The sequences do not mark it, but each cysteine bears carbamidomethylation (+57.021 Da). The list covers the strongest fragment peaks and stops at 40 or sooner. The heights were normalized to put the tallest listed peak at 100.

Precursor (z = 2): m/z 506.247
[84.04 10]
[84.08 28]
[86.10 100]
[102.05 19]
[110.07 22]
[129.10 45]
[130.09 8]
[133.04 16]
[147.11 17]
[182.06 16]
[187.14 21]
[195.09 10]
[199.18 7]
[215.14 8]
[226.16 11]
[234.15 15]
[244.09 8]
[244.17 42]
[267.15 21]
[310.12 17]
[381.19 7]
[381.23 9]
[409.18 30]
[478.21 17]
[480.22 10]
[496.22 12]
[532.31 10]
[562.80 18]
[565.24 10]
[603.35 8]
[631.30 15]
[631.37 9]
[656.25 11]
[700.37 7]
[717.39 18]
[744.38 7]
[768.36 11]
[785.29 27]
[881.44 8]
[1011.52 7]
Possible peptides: no confident match
Measured neutral mass: 1010.479 Da

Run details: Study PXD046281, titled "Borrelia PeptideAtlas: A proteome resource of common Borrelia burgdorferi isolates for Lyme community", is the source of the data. The sample was sourced from Borreliella burgdorferi. Experimental condition: run type: fraction series; strain: B31-5A4; extract: total proteome, high pH reversed-phase fractionation; fraction: fraction 14.